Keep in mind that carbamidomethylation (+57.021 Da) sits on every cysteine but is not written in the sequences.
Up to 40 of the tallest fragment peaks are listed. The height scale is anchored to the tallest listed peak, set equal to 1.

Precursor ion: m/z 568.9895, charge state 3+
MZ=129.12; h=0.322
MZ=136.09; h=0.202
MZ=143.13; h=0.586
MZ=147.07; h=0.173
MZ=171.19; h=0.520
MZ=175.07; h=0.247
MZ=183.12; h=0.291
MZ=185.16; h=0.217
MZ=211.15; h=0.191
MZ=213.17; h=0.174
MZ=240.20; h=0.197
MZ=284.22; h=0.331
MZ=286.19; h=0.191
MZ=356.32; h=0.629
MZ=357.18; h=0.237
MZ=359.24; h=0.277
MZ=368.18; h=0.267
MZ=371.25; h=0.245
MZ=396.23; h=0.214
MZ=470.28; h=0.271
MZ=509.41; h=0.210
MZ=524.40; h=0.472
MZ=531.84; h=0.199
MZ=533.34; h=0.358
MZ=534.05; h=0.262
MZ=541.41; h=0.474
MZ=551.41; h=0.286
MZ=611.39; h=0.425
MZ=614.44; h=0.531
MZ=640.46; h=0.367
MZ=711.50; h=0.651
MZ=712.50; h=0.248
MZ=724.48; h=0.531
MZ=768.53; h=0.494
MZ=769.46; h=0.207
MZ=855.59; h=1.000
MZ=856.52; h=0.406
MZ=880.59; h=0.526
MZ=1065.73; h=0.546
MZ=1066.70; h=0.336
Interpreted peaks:
855.59  y9
711.50  y7
356.32  y7²⁺
143.13  a2
1065.73  y11
614.44  y6
171.19  b2
768.53  y8
856.52  y9+i
640.46  b7
533.34  y11²⁺
1066.70  y11+i
284.22  b3
129.12  y1-H2O
551.41  b6-H2O
712.50  y7+i
769.46  y8+i
147.07  y1
Candidates:
* AVLVDAAPLSGPPAVEAK (90%)
Monoisotopic mass: 1703.9458 Da; Error: +0.5 ppm; Backbone bonds with an ion: 8 of 17; Protein: Quinone oxidoreductase, putative (TGME49_244870, S8GFI4); Residues: 16-33; Residues the ladder does not order: A1-V2, V4-A7, P8-L9, P13-A17

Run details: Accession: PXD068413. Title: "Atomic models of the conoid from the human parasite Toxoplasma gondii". The specimen is from Toxoplasma gondii. Digestion was done with trypsin. Acquired on Orbitrap Eclipse. Fragment tolerance: 0.5 m/z.